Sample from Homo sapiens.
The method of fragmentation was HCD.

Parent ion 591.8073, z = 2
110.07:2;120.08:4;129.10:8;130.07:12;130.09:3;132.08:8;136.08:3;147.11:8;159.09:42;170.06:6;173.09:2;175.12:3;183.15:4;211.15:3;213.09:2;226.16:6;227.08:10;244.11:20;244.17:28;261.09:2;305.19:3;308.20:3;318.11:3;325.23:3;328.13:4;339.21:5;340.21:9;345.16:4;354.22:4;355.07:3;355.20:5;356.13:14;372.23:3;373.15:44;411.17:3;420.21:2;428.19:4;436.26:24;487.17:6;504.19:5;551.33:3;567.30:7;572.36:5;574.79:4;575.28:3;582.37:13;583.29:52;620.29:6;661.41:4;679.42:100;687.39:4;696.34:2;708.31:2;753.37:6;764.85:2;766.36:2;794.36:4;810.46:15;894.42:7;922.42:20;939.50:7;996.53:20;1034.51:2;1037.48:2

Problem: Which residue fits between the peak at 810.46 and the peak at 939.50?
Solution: Gap 129.04: glutamate (E), residue mass 129.04.

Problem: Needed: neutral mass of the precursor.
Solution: 1181.600 Da, i.e. (m/z − 1.00728) × 2.

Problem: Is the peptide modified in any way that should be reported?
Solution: Nope.

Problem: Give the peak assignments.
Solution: [(147.11, "y1+ +K"), (244.17, "y2+ +P"), (372.23, "y3+ +Q"), (582.37, "y5+ +PL"), (679.42, "y6+ +P"), (340.21, "y6++"), (810.46, "y7+ +M"), (939.50, "y8+ +E"), (996.53, "y9+ +G"), (244.11, "b2+ +WG"), (373.15, "b3+ +E"), (504.19, "b4+ +M"), (129.10, "y1-H2O+"), (130.09, "y1-NH3+"), (226.16, "y2-H2O+"), (354.22, "y3-H2O+"), (355.20, "y3-NH3+"), (922.42, "b8-NH3+"), (345.16, "a3+"), (583.29, "p-NH3++"), (183.15, "internal-PL-CO"), (211.15, "internal-PL"), (261.09, "internal-EM"), (308.20, "internal-PPL"), (318.11, "internal-GEM"), (339.21, "internal-PLQ"), (436.26, "internal-PPLQ"), (159.09, "imm. W")]

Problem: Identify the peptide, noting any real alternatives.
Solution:
#1 WGEMPPLQPK: 0.99

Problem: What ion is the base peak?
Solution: The identity of the m/z 679.42 peak is y6+: the last 6 residues (PPLQPK), charge 1+.

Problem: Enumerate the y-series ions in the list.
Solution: y1, y2, y3, y5, y6, y7, y8 and y9.

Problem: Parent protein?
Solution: TATA-box binding protein associated factor 11 like protein 2 (TAF11L2, A6NLC8), residues 164 to 173 (not unique: other genes encoding it, 1).